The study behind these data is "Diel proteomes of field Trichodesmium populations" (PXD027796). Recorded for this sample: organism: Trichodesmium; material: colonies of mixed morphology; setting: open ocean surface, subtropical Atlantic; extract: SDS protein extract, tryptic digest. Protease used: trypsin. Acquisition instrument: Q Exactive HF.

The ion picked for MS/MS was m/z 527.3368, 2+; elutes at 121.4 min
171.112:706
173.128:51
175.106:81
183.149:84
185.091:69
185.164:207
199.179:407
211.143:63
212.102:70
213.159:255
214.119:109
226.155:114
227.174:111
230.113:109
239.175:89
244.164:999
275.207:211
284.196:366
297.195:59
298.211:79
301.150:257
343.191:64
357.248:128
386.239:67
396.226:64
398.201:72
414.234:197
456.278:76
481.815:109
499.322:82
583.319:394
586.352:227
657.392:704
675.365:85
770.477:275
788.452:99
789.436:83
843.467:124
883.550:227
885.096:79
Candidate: AVLLASAALPK, 99%
Modified residues: none
Chemical formula: C49H88N12O13
Precursor error: -0.3 ppm
Matched intensity: 71%
Bonds covered: 7 of 10
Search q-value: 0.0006
Observed mass: 1052.659 Da
Residues whose order the peaks leave open: A1-V2, P10-K11
Fragment assignments: b(2) 171.11; internal-LP-CO 183.15; internal-VL-CO 185.16; internal-LL-CO 199.18; internal-LP 211.14; internal-ASA-H2O 212.10; internal-VL 213.16; y(2)-H2O 226.16; internal-LL 227.17; internal-ASA 230.11; y(2) 244.16; b(3) 284.20; internal-LLA 298.21; internal-ASAA 301.15; y(3) 357.25; y(5) 499.32; y(6) 586.35; y(7) 657.39; y(8) 770.48; y(9) 883.55